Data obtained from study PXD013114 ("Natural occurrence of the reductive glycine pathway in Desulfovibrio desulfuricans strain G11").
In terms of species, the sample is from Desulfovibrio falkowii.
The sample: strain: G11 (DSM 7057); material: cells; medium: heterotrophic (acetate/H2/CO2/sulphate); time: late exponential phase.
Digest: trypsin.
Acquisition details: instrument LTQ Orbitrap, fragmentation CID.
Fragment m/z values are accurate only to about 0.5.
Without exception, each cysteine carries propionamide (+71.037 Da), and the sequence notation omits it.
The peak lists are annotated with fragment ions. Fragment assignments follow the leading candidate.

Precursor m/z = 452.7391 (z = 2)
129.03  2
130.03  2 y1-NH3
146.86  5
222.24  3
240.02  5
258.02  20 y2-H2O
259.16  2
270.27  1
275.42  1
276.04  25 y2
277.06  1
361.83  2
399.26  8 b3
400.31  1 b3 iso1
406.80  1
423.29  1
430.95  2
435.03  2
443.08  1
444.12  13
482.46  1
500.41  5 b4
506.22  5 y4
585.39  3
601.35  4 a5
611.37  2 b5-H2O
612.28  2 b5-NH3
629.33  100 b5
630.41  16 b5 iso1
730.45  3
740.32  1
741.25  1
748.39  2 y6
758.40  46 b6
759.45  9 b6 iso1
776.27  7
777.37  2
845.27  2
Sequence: RLETEEK
Estimated probability: 0.99
PTMs: none | Cleavages seen: 5 of 6 | Measured neutral mass: 903.464 Da